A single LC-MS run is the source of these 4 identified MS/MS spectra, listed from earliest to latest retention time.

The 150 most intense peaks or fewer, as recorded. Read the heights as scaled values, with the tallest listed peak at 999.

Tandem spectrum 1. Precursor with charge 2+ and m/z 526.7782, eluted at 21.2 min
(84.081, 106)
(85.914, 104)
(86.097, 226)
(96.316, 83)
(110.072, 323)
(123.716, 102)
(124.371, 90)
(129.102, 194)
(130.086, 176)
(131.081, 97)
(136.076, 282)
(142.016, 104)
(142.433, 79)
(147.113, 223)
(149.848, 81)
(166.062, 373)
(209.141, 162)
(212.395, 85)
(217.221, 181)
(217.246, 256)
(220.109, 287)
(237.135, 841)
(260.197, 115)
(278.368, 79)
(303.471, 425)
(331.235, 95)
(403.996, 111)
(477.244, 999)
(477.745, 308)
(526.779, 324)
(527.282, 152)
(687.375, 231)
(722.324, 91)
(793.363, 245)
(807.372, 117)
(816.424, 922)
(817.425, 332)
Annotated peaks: 147.113: y1, 260.197: y2, 331.235: y3, 687.375: y7, 816.424: y8, 477.244: y9++, 237.135: b2, 722.324: b7, 793.363: b8, 129.102: y1-H2O, 130.086: y1-NH3, 209.141: a2, 526.779: prec++, 84.081: imm K-NH3, 86.097: imm L/I, 110.072: imm H, 477.745: y9++ isotope, 527.282: prec++ isotope, 817.425: y8 isotope
Leading candidate: VHENNAGALK (99%)
Precursor error: +0.8 ppm | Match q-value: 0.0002

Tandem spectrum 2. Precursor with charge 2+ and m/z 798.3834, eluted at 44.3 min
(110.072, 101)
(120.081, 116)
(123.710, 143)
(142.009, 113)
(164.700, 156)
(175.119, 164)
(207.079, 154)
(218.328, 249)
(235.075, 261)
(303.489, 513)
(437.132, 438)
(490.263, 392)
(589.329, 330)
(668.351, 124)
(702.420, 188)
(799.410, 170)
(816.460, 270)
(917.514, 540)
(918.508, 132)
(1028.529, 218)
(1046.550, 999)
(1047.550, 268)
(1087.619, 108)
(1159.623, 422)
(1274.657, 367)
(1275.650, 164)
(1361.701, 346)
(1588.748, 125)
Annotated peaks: 175.119: y1, 490.263: y4, 589.329: y5, 702.420: y6, 816.460: y7, 917.514: y8, 1046.550: y9, 1159.623: y10, 1274.657: y11, 1361.701: y12, 235.075: b2, 437.132: b4, 1028.529: y9-H2O, 207.079: a2, 1047.550: y9 isotope, 1275.650: y11 isotope
Leading candidate: M(+15.99)SSDIETNIVSVER (99%)
Precursor error: +0.9 ppm | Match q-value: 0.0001

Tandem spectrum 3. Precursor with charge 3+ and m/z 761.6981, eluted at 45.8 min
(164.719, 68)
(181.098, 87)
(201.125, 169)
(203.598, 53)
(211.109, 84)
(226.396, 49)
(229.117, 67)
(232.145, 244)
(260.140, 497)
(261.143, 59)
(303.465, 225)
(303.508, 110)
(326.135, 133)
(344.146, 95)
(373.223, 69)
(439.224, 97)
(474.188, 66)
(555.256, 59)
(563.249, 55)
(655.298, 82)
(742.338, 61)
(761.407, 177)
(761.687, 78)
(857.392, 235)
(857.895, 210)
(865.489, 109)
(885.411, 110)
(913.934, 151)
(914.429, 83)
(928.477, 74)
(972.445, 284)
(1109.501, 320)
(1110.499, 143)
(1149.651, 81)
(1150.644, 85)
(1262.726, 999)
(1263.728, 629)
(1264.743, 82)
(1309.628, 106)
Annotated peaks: 885.411: y8, 972.445: y9, 1109.501: y10, 555.256: y10++, 1309.628: y12, 857.392: y16++, 913.934: y17++, 229.117: b2, 344.146: b3, 211.109: b2-H2O, 326.135: b3-H2O, 439.224: b4-H2O, 201.125: a2, 857.895: y16++ isotope, 914.429: y17++ isotope, 1110.499: y10 isotope
Leading candidate: EVDLLSDTTSLHSSQYSGTSR (90%)
Precursor error: +2.7 ppm | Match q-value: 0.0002

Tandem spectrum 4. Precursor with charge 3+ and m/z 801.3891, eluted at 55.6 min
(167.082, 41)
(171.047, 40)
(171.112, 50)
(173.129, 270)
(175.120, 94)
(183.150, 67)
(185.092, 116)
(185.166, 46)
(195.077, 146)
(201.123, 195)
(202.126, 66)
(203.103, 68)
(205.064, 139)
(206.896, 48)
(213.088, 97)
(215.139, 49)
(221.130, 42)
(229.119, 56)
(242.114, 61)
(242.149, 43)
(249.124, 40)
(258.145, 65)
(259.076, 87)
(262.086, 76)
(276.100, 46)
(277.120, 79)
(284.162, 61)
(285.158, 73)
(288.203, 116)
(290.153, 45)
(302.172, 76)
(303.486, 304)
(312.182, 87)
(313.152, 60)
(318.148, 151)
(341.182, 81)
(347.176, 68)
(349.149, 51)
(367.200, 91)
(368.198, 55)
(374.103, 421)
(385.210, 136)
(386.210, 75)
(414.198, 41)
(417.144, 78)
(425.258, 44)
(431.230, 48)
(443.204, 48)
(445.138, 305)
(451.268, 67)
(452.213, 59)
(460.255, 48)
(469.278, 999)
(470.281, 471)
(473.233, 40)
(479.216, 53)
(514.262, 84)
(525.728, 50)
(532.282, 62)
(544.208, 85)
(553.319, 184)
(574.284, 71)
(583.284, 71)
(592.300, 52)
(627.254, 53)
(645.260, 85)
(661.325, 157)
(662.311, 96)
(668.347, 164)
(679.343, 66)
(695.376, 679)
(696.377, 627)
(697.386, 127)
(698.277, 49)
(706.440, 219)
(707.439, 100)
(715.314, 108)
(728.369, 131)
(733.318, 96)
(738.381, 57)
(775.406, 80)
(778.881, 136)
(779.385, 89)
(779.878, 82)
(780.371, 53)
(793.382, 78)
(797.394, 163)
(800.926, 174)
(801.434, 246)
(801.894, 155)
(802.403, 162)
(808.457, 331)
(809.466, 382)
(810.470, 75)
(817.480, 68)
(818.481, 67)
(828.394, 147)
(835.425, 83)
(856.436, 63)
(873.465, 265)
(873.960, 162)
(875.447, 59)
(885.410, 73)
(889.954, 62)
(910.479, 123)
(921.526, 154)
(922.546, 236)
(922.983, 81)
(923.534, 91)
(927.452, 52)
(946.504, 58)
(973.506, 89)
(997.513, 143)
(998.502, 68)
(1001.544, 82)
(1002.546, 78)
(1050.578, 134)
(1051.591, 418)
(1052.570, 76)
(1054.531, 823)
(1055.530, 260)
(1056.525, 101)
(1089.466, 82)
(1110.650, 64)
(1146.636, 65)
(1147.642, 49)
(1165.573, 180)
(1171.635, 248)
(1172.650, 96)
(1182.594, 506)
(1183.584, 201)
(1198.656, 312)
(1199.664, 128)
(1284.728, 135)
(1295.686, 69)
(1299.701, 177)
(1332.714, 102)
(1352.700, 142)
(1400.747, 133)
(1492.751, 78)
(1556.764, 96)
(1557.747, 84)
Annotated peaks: 175.120: y1, 312.182: y2, 553.319: y4, 668.347: y5, 797.394: y6, 910.479: y7, 997.513: y8, 1054.531: y9, 1182.594: y10, 1295.686: y11, 1352.700: y12, 1556.764: y14, 778.881: y14++, 835.425: y15++, 276.100: b2, 733.318: b7, 1165.573: y10-NH3, 583.284: y10-NH3++, 1492.751: y14-CH4SO, 259.076: b2-NH3, 374.103: b3-NH3, 445.138: b4-NH3, 544.208: b5-NH3, 645.260: b6-NH3, 715.314: b7-H2O, 828.394: b8-H2O, 885.410: b9-H2O, 1089.466: b11-H2O, 242.149: int. AIG, 258.145: int. GSL, 262.086: int. GM(+15.99)G, 318.148: int. IGM(+15.99), 779.385: y14++ isotope, 1055.530: y9 isotope, 1056.525: y9 2nd isotope
Leading candidate: QM(+15.99)DAVTAIGM(+15.99)GLQGSLEDQLHR (99%)
Precursor error: +3.7 ppm | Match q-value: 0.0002

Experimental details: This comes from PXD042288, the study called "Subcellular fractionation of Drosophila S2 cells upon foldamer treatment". Species: Drosophila melanogaster. Cells were separated with a subcellular protein fractionation kit with an adapted MNase step, then digested by iST with SP3. Peptides were run on nanoLC C18 with a 50-min gradient and DDA on a Q Exactive HF or Orbitrap Exploris 480. The sample: material: cultured cells; medium: Schneider's Drosophila medium; time: 48 h. Digested with trypsin. Measured on Q Exactive HF (HCD).